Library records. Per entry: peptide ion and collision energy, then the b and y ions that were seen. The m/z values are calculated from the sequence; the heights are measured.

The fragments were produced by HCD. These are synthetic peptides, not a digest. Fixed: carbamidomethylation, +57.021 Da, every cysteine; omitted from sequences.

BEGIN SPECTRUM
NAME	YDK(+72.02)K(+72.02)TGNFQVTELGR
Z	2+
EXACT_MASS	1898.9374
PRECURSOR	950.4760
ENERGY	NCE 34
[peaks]
175.1190(14%) (y1+)|232.1404(22%) (y2+)|279.0975(3%) (b2+)|345.2245(22%) (y3+)|474.2671(14%) (y4+)|479.2137(48%) (b3+)|575.3148(34%) (y5+)|674.3832(18%) (y6+)|679.3297(7%) (b4+)|780.3774(2%) (b5+)
802.4418(18%) (y7+)|949.5101(21%) (y8+)|1063.5531(11%) (y9+)|1098.5103(2%) (b8+)|1120.5746(64%) (y10+)|1221.6222(100%) (y11+)|1421.7383(30%) (y12+)|1621.8544(2%) (y13+)
END SPECTRUM

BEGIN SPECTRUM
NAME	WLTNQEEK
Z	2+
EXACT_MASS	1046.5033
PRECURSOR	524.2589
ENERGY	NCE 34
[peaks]
147.1128(25%) (y1+)|276.1554(13%) (y2+)|300.1707(11%) (b2+)|405.1980(7%) (y3+)|533.2566(10%) (y4+)|647.2995(25%) (y5+)|748.3472(100%) (y6+)|861.4312(51%) (y7+)
END SPECTRUM

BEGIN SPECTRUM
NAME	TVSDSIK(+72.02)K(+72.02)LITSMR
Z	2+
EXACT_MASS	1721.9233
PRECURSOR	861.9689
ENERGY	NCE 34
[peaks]
175.1190(23%) (y1+)|201.1234(33%) (b2+)|288.1554(7%) (b3+)|306.1594(8%) (y2+)|393.1915(27%) (y3+)|403.1823(7%) (b4+)|490.2144(7%) (b5+)|494.2391(62%) (y4+)|560.8234(7%) (y8++)|603.2985(8%) (b6+)
607.3232(45%) (y5+)|617.3654(1%) (y9++)|720.4073(55%) (y6+)|803.4146(7%) (b7+)|920.5234(82%) (y7+)|1003.5306(1%) (b8+)|1116.6146(1%) (b9+)|1120.6394(100%) (y8+)|1233.7235(25%) (y9+)|1320.7555(29%) (y10+)
1417.7784(2%) (b12+)|1435.7825(17%) (y11+)|1522.8146(62%) (y12+)
END SPECTRUM

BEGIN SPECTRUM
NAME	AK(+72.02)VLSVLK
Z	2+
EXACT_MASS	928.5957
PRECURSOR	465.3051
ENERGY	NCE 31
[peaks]
147.1128(36%) (y1+)|260.1969(31%) (y2+)|272.1605(75%) (b2+)|359.2653(9%) (y3+)|371.2289(22%) (b3+)|429.7866(17%) (y7++)|446.2973(31%) (y4+)|559.3813(44%) (y5+)|571.3450(6%) (b5+)|658.4498(100%) (y6+)
670.4134(7%) (b6+)|858.5659(9%) (y7+)
END SPECTRUM

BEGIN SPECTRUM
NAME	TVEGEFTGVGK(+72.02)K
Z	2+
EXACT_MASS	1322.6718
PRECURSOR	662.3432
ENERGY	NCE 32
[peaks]
147.1128(48%) (y1+)|201.1234(100%) (b2+)|330.1660(17%) (b3+)|347.2289(16%) (y2+)|387.1874(11%) (b4+)|404.2504(50%) (y3+)|404.7318(2%) (y7++)|469.2531(3%) (y8++)|503.3188(7%) (y4+)|516.2300(9%) (b5+)
560.3402(35%) (y5+)|562.2852(1%) (y10++)|589.2904(5%) (b11++)|808.4564(32%) (y7+)|821.3676(3%) (b8+)|920.4360(2%) (b9+)|937.4989(17%) (y8+)|994.5204(48%) (y9+)|1123.5630(95%) (y10+)|1177.5735(1%) (b11+)
1222.6313(1%) (y11+)
END SPECTRUM

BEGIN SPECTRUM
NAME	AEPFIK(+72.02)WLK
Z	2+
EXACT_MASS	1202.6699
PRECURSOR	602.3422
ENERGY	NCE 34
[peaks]
147.1128(26%) (y1+)|201.0870(32%) (b2+)|260.1969(12%) (y2+)|298.1397(3%) (b3+)|446.2762(31%) (y3+)|453.7760(3%) (y6++)|502.3024(100%) (y7++)|646.3923(50%) (y4+)|759.4763(78%) (y5+)|906.5447(78%) (y6+)
1003.5975(75%) (y7+)
END SPECTRUM

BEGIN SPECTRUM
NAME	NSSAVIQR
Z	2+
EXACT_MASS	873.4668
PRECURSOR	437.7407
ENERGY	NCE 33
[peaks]
175.1190(100%) (y1+)|202.0822(4%) (b2+)|289.1143(5%) (b3+)|303.1775(6%) (y2+)|586.3671(17%) (y5+)|673.3992(25%) (y6+)|760.4312(29%) (y7+)
END SPECTRUM

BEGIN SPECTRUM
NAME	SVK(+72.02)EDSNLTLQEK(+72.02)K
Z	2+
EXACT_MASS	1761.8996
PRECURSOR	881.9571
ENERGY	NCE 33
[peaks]
147.1128(30%) (y1+)|187.1077(23%) (b2+)|347.2289(100%) (y2+)|387.2238(98%) (b3+)|476.2715(58%) (y3+)|516.2664(13%) (b4+)|604.3301(65%) (y4+)|717.4141(73%) (y5+)|818.4618(82%) (y6+)|931.5459(41%) (y7+)
945.4524(8%) (b8+)|1045.5887(29%) (y8+)|1132.6208(51%) (y9+)|1247.6478(99%) (y10+)|1376.6903(80%) (y11+)|1576.8064(17%) (y12+)
END SPECTRUM

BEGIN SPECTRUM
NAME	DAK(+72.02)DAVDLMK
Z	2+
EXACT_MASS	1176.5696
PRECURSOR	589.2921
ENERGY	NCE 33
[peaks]
147.1128(62%) (y1+)|187.0713(26%) (b2+)|278.1533(27%) (y2+)|387.1874(44%) (b3+)|391.2374(24%) (y3+)|506.2643(32%) (y4+)|605.3327(17%) (y5+)|676.3698(47%) (y6+)|791.3968(100%) (y7+)|991.5129(29%) (y8+)
END SPECTRUM

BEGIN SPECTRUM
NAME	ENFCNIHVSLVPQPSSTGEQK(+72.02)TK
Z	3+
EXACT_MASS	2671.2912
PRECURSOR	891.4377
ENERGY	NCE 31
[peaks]
147.1128(32%) (y1+)|244.0928(30%) (b2+)|248.1605(7%) (y2+)|391.1612(3%) (b3+)|432.2271(5%) (y7++)|448.2766(6%) (y3+)|567.7855(20%) (y10++)|576.3351(2%) (y4+)|607.7848(1%) (b10++)|665.2348(1%) (b5+)
680.3412(19%) (y12++)|705.3777(6%) (y5+)|729.8754(10%) (y13++)|762.3992(13%) (y6+)|786.4174(1%) (y14++)|863.4469(17%) (y7+)|879.4677(2%) (y16++)|915.3777(3%) (b7+)|950.4789(15%) (y8+)|1037.5110(8%) (y9+)
1048.9889(1%) (b19++)|1101.4781(2%) (b9+)|1113.0182(1%) (b20++)|1134.5637(100%) (y10+)|1213.0763(2%) (b21++)|1214.5623(2%) (b10+)|1262.6223(3%) (y11+)|1359.6750(25%) (y12+)
END SPECTRUM

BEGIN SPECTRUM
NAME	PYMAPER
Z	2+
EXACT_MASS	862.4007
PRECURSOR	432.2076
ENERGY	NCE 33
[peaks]
175.1190(39%) (y1+)|261.1234(26%) (b2+)|304.1616(2%) (y2+)|392.1638(4%) (b3+)|401.2143(39%) (y3+)|463.2010(1%) (b4+)|472.2514(35%) (y4+)|603.2919(100%) (y5+)|766.3552(82%) (y6+)
END SPECTRUM

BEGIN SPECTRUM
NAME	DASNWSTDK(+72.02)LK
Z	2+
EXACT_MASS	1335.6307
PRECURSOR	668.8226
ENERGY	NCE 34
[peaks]
147.1128(15%) (y1+)|187.0713(40%) (b2+)|260.1969(11%) (y2+)|274.1034(10%) (b3+)|388.1463(4%) (b4+)|460.3130(19%) (y3+)|475.2531(2%) (y7++)|574.2256(6%) (b5+)|575.3399(17%) (y4+)|676.3876(35%) (y5+)
763.4196(100%) (y6+)|877.3323(3%) (b8+)|949.4989(49%) (y7+)|1063.5419(15%) (y8+)|1150.5739(12%) (y9+)
END SPECTRUM